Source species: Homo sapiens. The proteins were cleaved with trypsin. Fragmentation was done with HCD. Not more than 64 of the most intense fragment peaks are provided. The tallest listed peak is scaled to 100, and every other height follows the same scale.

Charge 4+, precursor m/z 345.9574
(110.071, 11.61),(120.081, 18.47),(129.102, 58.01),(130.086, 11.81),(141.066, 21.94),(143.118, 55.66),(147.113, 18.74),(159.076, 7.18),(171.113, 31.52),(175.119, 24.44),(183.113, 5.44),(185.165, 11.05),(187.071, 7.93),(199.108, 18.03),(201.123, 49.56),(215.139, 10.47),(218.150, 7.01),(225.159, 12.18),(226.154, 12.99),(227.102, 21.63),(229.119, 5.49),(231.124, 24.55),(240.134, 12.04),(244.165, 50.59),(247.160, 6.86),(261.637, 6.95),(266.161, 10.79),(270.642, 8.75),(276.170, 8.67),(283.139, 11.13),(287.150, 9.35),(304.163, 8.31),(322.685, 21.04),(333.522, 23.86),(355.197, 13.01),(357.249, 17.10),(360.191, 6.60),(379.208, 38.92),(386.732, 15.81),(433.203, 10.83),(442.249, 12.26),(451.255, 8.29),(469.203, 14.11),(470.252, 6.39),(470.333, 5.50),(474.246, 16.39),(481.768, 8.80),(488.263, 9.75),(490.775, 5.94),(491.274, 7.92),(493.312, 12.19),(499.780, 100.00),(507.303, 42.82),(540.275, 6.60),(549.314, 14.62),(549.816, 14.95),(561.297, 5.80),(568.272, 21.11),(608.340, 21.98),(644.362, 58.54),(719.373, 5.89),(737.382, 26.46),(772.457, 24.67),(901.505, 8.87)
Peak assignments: 499.780 is y8++, 644.362 is y5+, 143.118 is a2+, 507.303 is y4+, 379.208 is y3+, 171.113 is b2+, 772.457 is y6+, 175.119 is y1+, 333.522 is y8+++, 227.102 is int(PE), 322.685 is y5++, 120.081 is immonium F, 199.108 is int(PE-CO), 386.732 is y6++, 549.816 is y9++ isotope, 549.314 is y9++, 355.197 is int(PEK), 442.249 is y7-H2O++, 110.071 is immonium H, 266.161 is int(KH), 901.505 is y7+, 451.255 is y7++, 470.252 is int(HKGF), 490.775 is y8-H2O++
Putative peptide: LGLVPEKHKGFR
How sure: very strong, 99%
Molecular formula: C64H105N19O15 | Theoretical neutral mass: 1379.8038 Da | Error: -2.4 ppm | Source protein: N-acetyllactosaminide beta-1,3-N-acetylglucosaminyltransferase 2 (B3GNT2, Q9NY97) | Residues: 343-354 | Species: Homo sapiens | Neutral mass: 1379.800 Da